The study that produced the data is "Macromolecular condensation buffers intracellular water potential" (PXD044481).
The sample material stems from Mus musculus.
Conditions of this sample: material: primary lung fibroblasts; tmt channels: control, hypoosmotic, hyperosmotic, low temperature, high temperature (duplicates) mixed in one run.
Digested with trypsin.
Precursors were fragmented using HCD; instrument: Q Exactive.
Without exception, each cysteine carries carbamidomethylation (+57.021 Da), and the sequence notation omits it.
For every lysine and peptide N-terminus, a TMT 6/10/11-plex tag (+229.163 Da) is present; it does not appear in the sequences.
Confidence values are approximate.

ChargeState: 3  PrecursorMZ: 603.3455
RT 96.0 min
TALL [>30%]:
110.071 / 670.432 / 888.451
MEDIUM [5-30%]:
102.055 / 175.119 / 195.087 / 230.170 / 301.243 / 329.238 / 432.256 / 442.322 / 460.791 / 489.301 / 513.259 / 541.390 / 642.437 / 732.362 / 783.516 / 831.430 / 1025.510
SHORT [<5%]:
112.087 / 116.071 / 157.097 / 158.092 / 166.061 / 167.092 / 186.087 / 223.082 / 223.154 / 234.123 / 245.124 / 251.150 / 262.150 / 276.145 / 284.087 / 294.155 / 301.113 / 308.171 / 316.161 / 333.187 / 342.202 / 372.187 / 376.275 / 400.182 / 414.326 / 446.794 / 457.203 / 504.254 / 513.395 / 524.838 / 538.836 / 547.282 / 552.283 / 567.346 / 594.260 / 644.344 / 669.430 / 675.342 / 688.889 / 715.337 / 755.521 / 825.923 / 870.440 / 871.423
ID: VIVEIHGVGQDVASR
Match confidence: 99%
PTMs: only the fixed ones; Elemental formula: C76[13C]4H135N22[15N]O24; Error: -0.5 ppm; Source protein: 1-phosphatidylinositol 4,5-bisphosphate phosphodiesterase delta-1 (Plcd1, Q8R3B1); Protein's organism: Mus musculus; Precursor neutral mass: 1807.015 Da; Order not shown by the fragments: none
Fragment assignments: immonium H (110.071), b4 (670.432), y9 (888.451), b5 (783.516), y7 (732.362), y4 (432.256), b3 (541.390), b2 (442.322), b1 (329.238), b7^2 (489.301), tag ion (230.170), y1 (175.119), b6^2 (460.791), int(HG) (195.087), y8 (831.430), y10^2 (513.259), y10 (1025.510), a4 (642.437), immonium E (102.055), a1 (301.243), b11^2 (688.889), int(GQD) (301.113), y5 (547.282), y2-NH3 (245.124), a5 (755.521), y1-NH3 (158.092), int(IH) (251.150), y3 (333.187), y6 (675.342), int(HG-CO) (167.092), y3-NH3 (316.161), int(IHG) (308.171), y9-NH3 (871.423), y2 (262.150), int(HGV) (294.155), int(GQ) (186.087), b8^2 (538.836), a3 (513.395), immonium R-NH3 (112.087), y9-H2O (870.440), y7-NH3 (715.337), int(VGQD) (400.182), int(IH-CO) (223.154), a2 (414.326), y10-H2O^2 (504.254), b9^2 (567.346), int(GV) (157.097), int(IVE) (342.202)